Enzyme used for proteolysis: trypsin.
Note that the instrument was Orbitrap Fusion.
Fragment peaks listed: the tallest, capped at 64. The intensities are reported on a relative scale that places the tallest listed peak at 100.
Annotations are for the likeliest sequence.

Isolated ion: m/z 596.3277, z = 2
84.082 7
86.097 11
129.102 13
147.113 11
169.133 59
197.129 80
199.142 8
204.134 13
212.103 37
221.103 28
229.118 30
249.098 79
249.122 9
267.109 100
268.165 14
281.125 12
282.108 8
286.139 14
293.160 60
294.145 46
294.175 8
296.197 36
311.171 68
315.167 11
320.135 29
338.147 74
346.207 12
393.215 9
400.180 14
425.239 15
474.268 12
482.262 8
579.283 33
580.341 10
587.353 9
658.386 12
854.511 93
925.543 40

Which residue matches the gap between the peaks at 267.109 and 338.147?
The gap is 71.038, which matches alanine (A), residue mass 71.037.

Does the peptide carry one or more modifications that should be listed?
No reportable modification.

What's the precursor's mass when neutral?
That works out to 1190.641 Da: (m/z − 1.00728) × 2.

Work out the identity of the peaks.
84.082 (imm(K-NH3)); 86.097 (imm(L/I)); 129.102 (y_1-H2O); 147.113 (y_1); 169.133 (internal PV-CO); 197.129 (internal PV); 249.098 (b_2-H2O); 267.109 (b_2); 268.165 (internal APV); 294.175 (y_7++); 320.135 (b_3-H2O); 338.147 (b_3); 346.207 (y_4); 474.268 (y_6); 587.353 (y_7); 658.386 (y_8); 854.511 (y_10); 925.543 (y_11)

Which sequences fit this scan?
* EHAPVALGAAGAK - confident, 99%

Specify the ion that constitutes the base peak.
The signal at m/z 267.109 is annotated b_2: the first 2 residues (EH), charge 1+.

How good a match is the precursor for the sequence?
Taking 596.3277 as the calculated m/z, the error equals +0.1 ppm.

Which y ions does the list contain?
y1, y4, y6, y7, y8, y10 and y11.

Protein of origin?
3-isopropylmalate dehydratase (LEU1Sm, D5LB14), residues 114 to 126 (not unique: other genes encoding it, 1).